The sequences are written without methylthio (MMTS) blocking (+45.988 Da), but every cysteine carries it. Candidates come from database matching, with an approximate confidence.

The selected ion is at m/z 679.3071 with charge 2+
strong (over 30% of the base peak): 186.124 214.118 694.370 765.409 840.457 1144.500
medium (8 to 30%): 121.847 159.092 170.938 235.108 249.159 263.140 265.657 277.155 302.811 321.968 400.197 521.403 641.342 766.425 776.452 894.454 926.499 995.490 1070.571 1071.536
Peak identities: a2 = 186.124, y10 = 1144.500, b2 = 214.118, y7 = 765.409, y6 = 694.370, y9 = 995.490, y8 = 894.454
Match: NVCTEAGMFAIR - 90%
Precursor mass error: +0.6 ppm
Intensity explained: 53%
Bond coverage: 5 of 11
Source protein: 26S proteasome regulatory subunit 10B (PSMC6, P62333)
Position in protein: 345-356
Protein's organism: Homo sapiens
Measured neutral mass: 1356.600 Da
Order not fixed by the main ion series: N1-V2, G7-R12

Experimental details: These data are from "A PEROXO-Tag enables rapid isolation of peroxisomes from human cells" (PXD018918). Taxon: Homo sapiens. Experimental condition: strain: HEK293T; material: whole-cell lysate; extract: none (whole-cell digest); pool: Control-PEROXO and HA-PEROXO cells combined, high pH fractionated. Proteolysis: trypsin. Source instrument: Q Exactive HF-X.